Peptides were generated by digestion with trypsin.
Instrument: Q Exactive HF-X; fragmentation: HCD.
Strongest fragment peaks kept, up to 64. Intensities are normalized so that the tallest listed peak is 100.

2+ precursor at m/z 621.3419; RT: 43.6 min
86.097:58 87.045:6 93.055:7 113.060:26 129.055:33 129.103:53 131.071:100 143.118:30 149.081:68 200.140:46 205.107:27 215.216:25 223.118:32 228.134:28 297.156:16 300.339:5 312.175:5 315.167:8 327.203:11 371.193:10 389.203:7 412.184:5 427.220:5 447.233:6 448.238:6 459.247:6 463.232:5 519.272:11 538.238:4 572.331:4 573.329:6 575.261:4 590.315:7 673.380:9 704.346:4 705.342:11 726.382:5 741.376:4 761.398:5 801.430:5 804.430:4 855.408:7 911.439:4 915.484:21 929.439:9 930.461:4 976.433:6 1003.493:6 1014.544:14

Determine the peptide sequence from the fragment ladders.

Neutral mass 1240.669 Da (precursor m/z 621.3419, 2+).

The y-ion series, read from the C-terminus, with a start of 19.018 (water plus a proton):
y2 312.175: +293.157 = possibly H + R
y3 459.247: +147.072 = F
y4 572.331: +113.084 = L/I
y5 673.380: +101.049 = T
y6 801.430: +128.050 = Q
y7 915.484: +114.054 = N
y8 1014.544: +99.060 = V
The last y ion falls 227.13 short of MH+, which corresponds to possibly A + R, or L/I + N, or Q + V

Beginning at a proton (1.007), read the b ions from the N-terminus:
b2 228.134: +227.127 = possibly A + R, or L/I + N, or Q + V
b3 327.203: +99.069 = V

Combined: [gap 227.127]VNQTLF[gap 293.157]. These steps give only the mass of each gap. I and L are not distinguished.

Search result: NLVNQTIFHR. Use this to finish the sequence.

- NL: calculated 227.127, observed 227.127
- HR: calculated 293.160, observed 293.157
Whole peptide: calculated 1240.668 Da, measured 1240.669.

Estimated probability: 0.99
Labelled peaks: Imm-L/I = 86.097; a2 = 200.140; b2 = 228.134; y2 = 312.175; b3 = 327.203; y3 = 459.247; y4 = 572.331; y5 = 673.380; y6 = 801.430; y7 = 915.484; y8 = 1014.544